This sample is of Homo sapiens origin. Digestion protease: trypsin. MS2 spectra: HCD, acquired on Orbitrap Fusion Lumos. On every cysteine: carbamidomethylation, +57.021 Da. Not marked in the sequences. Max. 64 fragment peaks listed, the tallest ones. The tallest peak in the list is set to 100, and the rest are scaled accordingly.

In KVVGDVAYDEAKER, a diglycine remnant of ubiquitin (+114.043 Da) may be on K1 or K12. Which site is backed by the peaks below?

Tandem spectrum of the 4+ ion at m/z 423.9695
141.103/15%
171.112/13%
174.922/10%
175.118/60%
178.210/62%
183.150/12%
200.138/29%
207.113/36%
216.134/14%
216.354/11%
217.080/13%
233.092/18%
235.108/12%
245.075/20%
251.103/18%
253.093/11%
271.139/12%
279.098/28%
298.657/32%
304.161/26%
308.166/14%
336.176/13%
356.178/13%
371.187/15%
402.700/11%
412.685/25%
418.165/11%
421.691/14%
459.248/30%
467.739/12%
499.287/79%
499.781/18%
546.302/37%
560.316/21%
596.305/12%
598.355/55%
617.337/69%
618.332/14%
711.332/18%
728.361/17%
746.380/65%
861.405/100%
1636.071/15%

The modification is assigned to K12: KVVGDVAYDEAK(+114.04)ER. Evidence: b5 at 499.287, y4 at 617.337 and y6 at 861.405. Fits K12. Does not fit K1.

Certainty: high, 99%
Fragment assignments: 861.405 (y6), 499.287 (b5), 617.337 (y4), 746.380 (y5), 175.118 (y1), 598.355 (b6), 546.302 (y3), 207.113 (internal AY-CO), 279.098 (internal YD), 304.161 (y2), 245.075 (internal DE), 251.103 (internal YD-CO), 728.361 (y5-H2O), 217.080 (internal DE-CO), 171.112 (internal VA), 235.108 (internal AY)